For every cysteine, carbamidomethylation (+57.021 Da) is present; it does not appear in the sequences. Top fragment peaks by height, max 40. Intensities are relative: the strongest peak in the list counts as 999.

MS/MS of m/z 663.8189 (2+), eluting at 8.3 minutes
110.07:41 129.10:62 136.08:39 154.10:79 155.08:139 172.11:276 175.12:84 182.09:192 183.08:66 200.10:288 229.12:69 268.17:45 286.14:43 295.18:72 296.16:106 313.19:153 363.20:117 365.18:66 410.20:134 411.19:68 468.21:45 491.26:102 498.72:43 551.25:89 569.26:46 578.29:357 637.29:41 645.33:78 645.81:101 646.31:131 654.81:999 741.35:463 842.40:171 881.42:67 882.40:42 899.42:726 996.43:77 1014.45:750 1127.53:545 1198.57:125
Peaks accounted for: 136.08 is Y immonium, 172.11 is a2, 175.12 is y1, 182.09 is b2-H2O, 183.08 is b2-NH3, 200.10 is b2, 229.12 is int. LD, 286.14 is int. LDG, 295.18 is b3-H2O, 296.16 is b3-NH3, 313.19 is b3, 363.20 is y3, 410.20 is b4-H2O, 468.21 is b5-NH3, 491.26 is y4, 498.72 is y9-H2O++, 569.26 is b6-NH3, 578.29 is y5, 654.81 is parent-H2O++, 741.35 is y6, 842.40 is y7, 881.42 is y8-H2O, 882.40 is y8-NH3, 899.42 is y8, 996.43 is y9-H2O, 1014.45 is y9, 1127.53 is y10, 1198.57 is y11
Suggested sequence: QALDGTYSQSTR - 99%
Modifications: none
Molecular formula: C54H87N17O22
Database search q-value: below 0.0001
Residues the ladder does not order: S10-T11

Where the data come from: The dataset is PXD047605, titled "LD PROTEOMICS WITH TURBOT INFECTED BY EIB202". Source species: Scophthalmus maximus. Conditions of this sample: material: liver lipid droplets; time: 48 hours post-injection; treatment: PBS injection (control). The sample was digested using trypsin. Note that the data were acquired on Q Exactive HF with HCD fragmentation.